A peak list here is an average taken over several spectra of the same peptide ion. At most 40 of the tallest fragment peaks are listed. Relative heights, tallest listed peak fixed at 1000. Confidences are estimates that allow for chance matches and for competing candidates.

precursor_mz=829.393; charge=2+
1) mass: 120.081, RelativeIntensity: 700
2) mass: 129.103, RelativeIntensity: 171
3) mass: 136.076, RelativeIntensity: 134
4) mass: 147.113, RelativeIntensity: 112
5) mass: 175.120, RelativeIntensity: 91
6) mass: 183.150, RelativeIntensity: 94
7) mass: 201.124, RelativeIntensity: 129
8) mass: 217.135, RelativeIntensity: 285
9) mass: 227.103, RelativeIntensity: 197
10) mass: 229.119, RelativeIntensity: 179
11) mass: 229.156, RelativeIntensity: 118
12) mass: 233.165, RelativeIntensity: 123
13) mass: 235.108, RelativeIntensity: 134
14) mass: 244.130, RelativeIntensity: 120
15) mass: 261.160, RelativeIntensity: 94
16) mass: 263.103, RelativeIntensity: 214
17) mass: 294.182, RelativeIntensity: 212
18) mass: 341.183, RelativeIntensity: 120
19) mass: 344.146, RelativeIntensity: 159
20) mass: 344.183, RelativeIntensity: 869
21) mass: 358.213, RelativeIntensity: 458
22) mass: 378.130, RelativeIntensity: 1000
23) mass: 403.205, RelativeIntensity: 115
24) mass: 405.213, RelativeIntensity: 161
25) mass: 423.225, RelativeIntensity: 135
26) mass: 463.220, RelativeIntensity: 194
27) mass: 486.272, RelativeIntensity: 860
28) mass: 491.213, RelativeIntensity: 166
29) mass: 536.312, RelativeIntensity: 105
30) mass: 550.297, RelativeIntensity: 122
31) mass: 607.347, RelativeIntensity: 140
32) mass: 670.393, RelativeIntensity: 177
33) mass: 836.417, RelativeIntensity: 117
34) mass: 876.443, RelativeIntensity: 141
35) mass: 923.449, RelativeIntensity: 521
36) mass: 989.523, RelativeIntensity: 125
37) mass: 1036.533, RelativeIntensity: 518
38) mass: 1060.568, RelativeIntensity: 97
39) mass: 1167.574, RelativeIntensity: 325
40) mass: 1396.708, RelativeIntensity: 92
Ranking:
1. FDDLMLSNDALEFK, 99%
Mods: none
Molecular formula: C74H112N16O25S
Residues whose order the peaks leave open: F1-D2, N8-D9
Fragment ions: 147.113: y1, 294.182: y2, 423.225: y3, 536.312: y4, 607.347: y5, 836.417: y7, 923.449: y8, 1036.533: y9, 1167.574: y10, 263.103: b2, 378.130: b3, 491.213: b4, 129.103: y1-H2O, 405.213: y3-H2O, 235.108: a2, 463.220: a4, 201.124: internal LS, 229.119: internal DL, 344.146: internal DDL, 358.213: internal LML, 120.081: immonium F

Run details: The sample analysed here came from Escherichia coli. Dissociation method: HCD.